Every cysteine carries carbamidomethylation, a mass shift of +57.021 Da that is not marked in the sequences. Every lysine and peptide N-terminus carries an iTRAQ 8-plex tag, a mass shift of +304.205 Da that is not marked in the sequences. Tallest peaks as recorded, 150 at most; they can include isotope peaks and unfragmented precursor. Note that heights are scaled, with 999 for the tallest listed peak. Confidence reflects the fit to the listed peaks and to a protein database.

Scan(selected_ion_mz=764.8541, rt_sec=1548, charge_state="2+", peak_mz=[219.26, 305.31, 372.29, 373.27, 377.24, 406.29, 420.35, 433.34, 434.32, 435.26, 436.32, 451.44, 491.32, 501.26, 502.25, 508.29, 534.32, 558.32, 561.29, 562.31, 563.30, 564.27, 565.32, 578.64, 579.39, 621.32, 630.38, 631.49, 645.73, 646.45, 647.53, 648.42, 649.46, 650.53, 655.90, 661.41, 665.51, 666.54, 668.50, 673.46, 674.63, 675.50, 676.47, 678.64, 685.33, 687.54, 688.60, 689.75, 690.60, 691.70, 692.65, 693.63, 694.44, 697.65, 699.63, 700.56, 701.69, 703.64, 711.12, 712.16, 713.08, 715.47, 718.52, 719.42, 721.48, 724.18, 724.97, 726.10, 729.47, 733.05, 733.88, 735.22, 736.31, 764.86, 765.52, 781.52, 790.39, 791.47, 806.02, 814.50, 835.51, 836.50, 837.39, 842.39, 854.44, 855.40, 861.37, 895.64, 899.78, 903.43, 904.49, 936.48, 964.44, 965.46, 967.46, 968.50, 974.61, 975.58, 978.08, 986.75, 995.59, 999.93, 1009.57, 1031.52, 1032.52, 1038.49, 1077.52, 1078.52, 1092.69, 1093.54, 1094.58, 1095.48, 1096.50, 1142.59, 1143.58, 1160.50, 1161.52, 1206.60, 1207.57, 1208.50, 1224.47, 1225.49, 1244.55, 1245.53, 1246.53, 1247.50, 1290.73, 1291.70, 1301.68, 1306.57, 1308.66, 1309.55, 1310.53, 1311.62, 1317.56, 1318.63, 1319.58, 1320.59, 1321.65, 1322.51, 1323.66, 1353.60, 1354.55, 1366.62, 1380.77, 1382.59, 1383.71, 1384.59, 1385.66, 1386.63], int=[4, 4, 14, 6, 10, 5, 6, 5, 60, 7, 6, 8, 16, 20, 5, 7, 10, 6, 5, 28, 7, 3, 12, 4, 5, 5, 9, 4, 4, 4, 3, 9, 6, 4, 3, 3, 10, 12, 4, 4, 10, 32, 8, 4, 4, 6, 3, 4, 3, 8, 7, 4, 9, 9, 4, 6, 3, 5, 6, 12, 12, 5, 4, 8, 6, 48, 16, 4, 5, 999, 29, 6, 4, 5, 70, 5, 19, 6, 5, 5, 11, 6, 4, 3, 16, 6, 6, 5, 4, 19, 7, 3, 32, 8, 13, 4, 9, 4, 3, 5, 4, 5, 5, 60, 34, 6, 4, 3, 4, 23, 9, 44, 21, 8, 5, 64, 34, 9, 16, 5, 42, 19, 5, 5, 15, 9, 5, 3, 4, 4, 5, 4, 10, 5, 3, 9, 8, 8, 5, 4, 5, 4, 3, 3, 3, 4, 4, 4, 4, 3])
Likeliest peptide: EGALCEENM[Oxidation]R
Probability: 90%
Other possibilities: none
PTMs: oxidation on M9 | Elemental formula: C53[13C]7H101N18[15N]O23S2 | Calculated monoisotopic mass: 1527.6964 Da | Error: -1.8 ppm | Explained intensity: 11% | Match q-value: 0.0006
Fragment ions: 434.32 = b1+, 435.26 = b1+ isotope, 562.31 = b3+, 563.30 = b3+ isotope, 675.50 = b4+, 676.47 = b4+ isotope, 964.44 = b6+, 965.46 = b6+ isotope, 1093.54 = b7+, 1094.58 = b7+ isotope, 1095.48 = y9+, 1096.50 = y9+ isotope

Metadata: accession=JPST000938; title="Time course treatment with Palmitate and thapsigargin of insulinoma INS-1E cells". Material from Rattus rattus was analysed. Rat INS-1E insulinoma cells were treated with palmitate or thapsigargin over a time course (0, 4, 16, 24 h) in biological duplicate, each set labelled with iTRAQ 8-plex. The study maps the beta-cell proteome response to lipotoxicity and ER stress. The sample: material: INS-1E insulinoma cells; strain: INS-1E. The digesting enzyme was trypsin. Which instrument and fragmentation? LTQ Orbitrap Velos and CID. MS2 resolution: low (0.5 m/z tolerance).